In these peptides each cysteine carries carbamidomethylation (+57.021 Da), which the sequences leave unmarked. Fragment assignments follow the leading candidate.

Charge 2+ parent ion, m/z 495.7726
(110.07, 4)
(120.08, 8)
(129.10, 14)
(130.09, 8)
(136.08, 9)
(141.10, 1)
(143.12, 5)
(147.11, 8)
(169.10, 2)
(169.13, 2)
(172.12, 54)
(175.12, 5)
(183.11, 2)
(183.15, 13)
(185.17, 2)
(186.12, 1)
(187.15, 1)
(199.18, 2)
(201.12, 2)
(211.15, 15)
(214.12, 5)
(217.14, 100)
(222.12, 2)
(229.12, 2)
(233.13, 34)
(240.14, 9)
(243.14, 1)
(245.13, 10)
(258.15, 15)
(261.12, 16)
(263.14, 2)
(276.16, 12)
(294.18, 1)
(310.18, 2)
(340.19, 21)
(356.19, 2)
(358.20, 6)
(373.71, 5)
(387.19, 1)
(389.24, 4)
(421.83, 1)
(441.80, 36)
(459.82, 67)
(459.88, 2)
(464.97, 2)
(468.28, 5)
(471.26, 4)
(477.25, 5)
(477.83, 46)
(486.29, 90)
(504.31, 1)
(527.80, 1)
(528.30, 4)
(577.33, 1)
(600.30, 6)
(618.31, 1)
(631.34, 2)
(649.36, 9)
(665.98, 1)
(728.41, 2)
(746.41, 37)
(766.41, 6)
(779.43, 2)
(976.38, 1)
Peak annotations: y1 +K (147.11), y2 +E (276.16), y3 +L (389.24), y4 +P (486.29), y5 +Y (649.36), y6 +P (746.41), y6++ (373.71), b2 +MI (245.13), y1-H2O (129.10), y1-NH3 (130.09), y2-H2O (258.15), y4-H2O (468.28), y6-H2O (728.41), a2 (217.14), int. IP-CO (183.15), int. IP (211.15), int. PY-CO (233.13), int. LE (243.14), int. PY (261.12), int. PLE (340.19), int. IPYP (471.26), int. PYPLE (600.30), immonium Y (136.08)
Interpretation: MIPYPLEK
Certainty: 99%
Competing matches: none in contention
Error: +5.1 ppm
Explained intensity: 59%
Precursor neutral mass: 989.531 Da
Order not fixed by the main ion series: M1-I2

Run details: Source organism: Homo sapiens. Proteins were digested with trypsin. Fragmentation technique: HCD.